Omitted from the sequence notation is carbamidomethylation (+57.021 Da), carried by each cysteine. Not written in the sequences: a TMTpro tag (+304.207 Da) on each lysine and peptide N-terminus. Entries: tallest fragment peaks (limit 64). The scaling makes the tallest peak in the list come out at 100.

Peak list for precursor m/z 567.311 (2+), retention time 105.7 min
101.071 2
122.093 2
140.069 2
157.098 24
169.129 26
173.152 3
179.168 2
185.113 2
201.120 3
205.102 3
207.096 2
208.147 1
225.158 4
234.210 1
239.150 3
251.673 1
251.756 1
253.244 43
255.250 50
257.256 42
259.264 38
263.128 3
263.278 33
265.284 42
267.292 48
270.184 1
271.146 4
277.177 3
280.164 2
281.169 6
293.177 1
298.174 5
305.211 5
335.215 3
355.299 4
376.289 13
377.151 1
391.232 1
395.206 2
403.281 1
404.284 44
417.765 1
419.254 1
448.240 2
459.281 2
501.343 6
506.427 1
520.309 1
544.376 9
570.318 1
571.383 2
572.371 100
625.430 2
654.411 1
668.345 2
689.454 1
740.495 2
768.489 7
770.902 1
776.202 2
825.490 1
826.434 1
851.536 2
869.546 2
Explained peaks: [(376.289, "a1"), (404.284, "b1"), (501.343, "b2"), (544.376, "a3"), (572.371, "b3"), (768.489, "b5"), (851.536, "b6-H2O"), (869.546, "b6")]
Match: VPAPVTMD
ID confidence: fairly high, 90%
Modifications: only the fixed ones
Backbone bonds with an ion: 5 of 7
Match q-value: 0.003
Protein's organism: Cricetulus griseus
Neutral mass: 1132.607 Da
Residues the ladder does not order: P4-V5, M7-D8

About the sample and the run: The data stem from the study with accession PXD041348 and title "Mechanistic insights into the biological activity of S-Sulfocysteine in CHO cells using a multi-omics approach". The sample comes from Cricetulus griseus. Sample conditions: run type: fraction series; strain: CHO-K1 GS; material: cells; extract: tryptic peptides, high pH reversed-phase fraction; fraction: fraction 2. Proteins were digested with trypsin. MS instrument: timsTOF Pro.